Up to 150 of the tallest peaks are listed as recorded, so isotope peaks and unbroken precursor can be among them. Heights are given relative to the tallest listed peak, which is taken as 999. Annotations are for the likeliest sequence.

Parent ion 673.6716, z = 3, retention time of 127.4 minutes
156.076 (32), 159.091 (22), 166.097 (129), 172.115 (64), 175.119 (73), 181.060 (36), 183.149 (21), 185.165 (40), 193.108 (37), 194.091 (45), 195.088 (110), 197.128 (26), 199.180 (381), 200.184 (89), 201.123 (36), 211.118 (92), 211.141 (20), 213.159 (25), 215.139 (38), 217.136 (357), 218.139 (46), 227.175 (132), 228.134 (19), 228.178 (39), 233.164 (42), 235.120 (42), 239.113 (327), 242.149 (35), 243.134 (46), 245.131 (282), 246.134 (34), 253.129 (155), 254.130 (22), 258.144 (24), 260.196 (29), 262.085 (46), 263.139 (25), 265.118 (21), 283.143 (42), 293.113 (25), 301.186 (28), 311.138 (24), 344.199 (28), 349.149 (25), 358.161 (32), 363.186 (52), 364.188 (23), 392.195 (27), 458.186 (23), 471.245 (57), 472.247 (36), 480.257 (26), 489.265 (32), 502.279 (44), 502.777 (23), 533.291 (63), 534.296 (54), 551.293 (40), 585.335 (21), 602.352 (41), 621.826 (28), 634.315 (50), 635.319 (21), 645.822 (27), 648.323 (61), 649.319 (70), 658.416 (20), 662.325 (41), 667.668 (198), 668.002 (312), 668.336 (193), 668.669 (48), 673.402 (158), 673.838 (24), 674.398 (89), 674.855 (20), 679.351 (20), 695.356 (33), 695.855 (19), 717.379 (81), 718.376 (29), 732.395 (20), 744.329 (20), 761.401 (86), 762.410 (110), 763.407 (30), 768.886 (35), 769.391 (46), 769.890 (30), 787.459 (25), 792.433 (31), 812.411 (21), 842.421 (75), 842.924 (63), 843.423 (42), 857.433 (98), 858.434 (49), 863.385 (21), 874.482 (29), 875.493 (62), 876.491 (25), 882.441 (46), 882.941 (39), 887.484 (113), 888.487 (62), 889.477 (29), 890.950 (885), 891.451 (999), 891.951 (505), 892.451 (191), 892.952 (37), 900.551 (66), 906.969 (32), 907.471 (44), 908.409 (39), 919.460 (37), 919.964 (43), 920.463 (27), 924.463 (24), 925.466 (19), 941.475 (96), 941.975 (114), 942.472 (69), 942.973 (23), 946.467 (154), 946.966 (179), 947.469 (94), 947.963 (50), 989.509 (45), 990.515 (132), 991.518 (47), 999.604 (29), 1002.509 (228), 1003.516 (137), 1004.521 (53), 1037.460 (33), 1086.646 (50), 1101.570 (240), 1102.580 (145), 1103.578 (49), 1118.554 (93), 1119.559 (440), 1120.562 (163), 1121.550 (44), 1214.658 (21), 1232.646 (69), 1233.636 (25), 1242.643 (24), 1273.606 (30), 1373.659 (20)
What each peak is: y1 +R = 175.12; y6 = 857.43; y9^2 +NYR = 645.82; y10^2 +V = 695.36; y11^2 +F = 768.89; y12^2 +F = 842.42; y13^2 +P = 890.95; y14^2 +T = 941.48; b2 +HT = 239.11; y9-NH3 = 1273.61; y13-NH3^2 = 882.44; a2 = 211.12; parent-H2O^3 = 667.67; parent-NH3^3 = 668.00; int PFF = 392.20; parent-NH3^3+i = 668.34; parent-NH3^3+2i = 668.67; y10^2+i = 695.86; y11^2+i = 769.39; y11^2+2i = 769.89; y12^2+i = 842.92; y12^2+2i = 843.42; y6+i = 858.43; y13-NH3^2+i = 882.94; y13^2+i = 891.45; y13^2+2i = 891.95; y13^2+3i = 892.45; y14^2+i = 941.98; y14^2+2i = 942.47; y14^2+3i = 942.97
Call: HTPFFVNYRPQFYFR
Match probability: 0.99
Modifications: none
Mass error: -1.1 ppm
Explained intensity: 39%
Cleavages seen: 8 of 14
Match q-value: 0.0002
Observed mass: 2017.993 Da
Residues whose order the peaks leave open: N7-R9, P10-F14

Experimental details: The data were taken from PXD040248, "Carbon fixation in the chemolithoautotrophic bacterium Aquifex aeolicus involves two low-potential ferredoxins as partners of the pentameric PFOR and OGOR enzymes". organism=Aquifex aeolicus. Sample conditions: strain: VF5; material: cells; medium: SME mineral medium with thiosulfate under H2/CO2; time: late exponential phase; extract: total protein extract (5% SDS), S-Trap digestion. The proteins were cleaved with trypsin. Fragmentation by HCD; spectra measured on Q Exactive.